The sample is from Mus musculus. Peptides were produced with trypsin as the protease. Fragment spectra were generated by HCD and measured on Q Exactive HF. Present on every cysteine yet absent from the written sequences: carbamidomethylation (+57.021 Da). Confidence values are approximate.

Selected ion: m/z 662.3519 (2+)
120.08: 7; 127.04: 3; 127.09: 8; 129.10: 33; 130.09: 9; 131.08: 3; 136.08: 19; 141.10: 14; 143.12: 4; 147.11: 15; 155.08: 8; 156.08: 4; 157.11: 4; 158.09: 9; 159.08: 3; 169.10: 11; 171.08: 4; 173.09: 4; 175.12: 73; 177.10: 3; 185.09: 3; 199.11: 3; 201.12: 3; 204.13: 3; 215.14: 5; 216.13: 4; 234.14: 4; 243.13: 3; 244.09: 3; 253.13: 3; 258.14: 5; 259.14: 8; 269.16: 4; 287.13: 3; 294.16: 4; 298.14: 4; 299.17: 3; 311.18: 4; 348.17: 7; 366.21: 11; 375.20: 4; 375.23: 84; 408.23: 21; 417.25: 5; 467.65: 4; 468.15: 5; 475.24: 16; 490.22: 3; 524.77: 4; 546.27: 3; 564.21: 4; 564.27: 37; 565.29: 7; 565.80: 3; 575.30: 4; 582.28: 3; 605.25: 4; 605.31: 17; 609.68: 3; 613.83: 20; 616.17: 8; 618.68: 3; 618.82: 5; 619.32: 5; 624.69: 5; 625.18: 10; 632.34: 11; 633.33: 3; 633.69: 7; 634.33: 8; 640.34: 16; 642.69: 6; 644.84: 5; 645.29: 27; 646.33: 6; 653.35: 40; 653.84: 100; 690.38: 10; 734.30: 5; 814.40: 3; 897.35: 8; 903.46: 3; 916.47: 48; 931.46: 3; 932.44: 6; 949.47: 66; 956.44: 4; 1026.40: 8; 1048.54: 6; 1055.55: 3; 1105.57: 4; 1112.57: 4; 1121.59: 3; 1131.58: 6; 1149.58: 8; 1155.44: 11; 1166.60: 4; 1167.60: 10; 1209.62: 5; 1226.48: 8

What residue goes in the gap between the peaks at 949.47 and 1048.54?
Between the peaks lies a gap of 99.07, matching valine (V), for which the residue mass is 99.07.

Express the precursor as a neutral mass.
1322.689 Da, found by subtracting 1.00728 from the m/z and multiplying the difference by 2.

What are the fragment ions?
127.09 internal PG-CO, 155.08 internal PG, 157.11 y1-H2O, 158.09 y1-NH3, 175.12 y1, 177.10 b2-H2O, 201.12 internal VT, 259.14 y2-NH3, 311.18 internal PGR, 375.23 y3, 408.23 b4, 475.24 b9^2, 524.77 b10^2, 575.30 b11^2, 605.31 y11-NH3^2, 613.83 y11^2, 634.33 b6, 653.35 prec-H2O^2, 653.84 prec-NH3^2, 690.38 y6, 916.47 y8, 931.46 b9-H2O, 932.44 b9-NH3, 949.47 b9, 1048.54 b10, 1055.55 y9-NH3, 1112.57 y10-NH3, 1121.59 a11, 1131.58 b11-H2O, 1149.58 b11, 1209.62 y11-NH3

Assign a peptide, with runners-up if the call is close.
PPGRPEVTDVTR 0.99

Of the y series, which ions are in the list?
y1, y3, y6, y8 and y11.